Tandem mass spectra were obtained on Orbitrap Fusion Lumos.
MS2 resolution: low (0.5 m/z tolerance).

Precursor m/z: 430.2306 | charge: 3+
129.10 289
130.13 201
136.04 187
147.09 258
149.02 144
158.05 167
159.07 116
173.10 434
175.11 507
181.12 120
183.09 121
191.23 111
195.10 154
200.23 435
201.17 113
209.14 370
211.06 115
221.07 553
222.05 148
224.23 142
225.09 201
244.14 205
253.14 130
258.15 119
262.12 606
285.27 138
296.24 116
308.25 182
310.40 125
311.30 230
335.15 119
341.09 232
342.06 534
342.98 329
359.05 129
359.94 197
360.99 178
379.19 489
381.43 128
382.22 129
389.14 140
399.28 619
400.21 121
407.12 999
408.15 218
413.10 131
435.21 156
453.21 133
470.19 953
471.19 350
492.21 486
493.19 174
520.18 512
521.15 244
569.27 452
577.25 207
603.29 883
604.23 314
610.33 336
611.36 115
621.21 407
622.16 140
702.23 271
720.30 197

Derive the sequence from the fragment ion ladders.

Taking the precursor at m/z 430.2306 with its charge of 3+, we get a neutral mass of 1287.670 Da.

We read the y series from the C-terminus, starting from water plus a proton (19.018):
y1 175.11: +156.09 = R
y2 262.12: +87.01 = S
y3 399.28: +137.16 = H
y4 470.19: +70.91 = A
y5 569.27: +99.08 = V
From the end of the y ladder to the whole peptide (MH+): 719.41 = an unassigned stretch

With a proton (1.007) as the starting point, the b ladder from the N-terminus reads:
b(n) 407.12: +406.11 = an unassigned stretch
b(n) 520.18: +113.06 = L/I
b(n) 621.21: +101.03 = T
b(n) 720.30: +99.09 = V

Together the steps give <gap 406.11>LTVVAHSR, with each open stretch written as its mass. Leu and Ile weigh the same, so both are written L.

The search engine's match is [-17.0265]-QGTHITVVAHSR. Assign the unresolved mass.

Gap 406.11 -> [-17.0265]-QGTH (406.160)
The whole peptide comes to 1287.668 Da, against 1287.670 measured.

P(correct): 99%
Peak identities: y1 175.11; y2 262.12; y3 399.28; y3++ 200.23; y4 470.19; y5 569.27; y5++ 285.27; b4 407.12; b5 520.18; b6 621.21; b6++ 311.30; b7 720.30; y1-NH3 158.05; y2-H2O 244.14; y4-NH3 453.21; b4-H2O 389.14; y3 iso1 400.21; b4 iso1 408.15; y4 iso1 471.19; b6 iso1 622.16